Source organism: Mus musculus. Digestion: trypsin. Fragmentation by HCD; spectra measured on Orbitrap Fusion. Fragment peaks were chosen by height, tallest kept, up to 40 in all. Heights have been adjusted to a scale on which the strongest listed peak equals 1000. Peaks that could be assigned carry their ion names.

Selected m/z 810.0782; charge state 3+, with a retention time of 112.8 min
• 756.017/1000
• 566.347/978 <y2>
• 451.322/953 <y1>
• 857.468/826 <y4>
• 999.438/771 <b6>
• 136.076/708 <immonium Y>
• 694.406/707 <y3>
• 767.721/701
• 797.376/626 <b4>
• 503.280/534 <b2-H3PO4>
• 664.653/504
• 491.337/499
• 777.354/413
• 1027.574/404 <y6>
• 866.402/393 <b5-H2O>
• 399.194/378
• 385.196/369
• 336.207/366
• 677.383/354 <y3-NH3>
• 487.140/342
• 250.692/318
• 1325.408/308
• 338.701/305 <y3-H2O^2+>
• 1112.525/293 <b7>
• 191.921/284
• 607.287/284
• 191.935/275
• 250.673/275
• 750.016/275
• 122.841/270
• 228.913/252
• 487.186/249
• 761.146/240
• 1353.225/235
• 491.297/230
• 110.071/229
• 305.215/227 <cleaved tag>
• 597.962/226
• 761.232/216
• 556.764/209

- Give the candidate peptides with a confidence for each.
    [+304.2071]-ES[+79.9663]PVSDLTSTGLYQDK[+304.2071] - high, 99%

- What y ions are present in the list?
  y1, y2, y3, y4 and y6.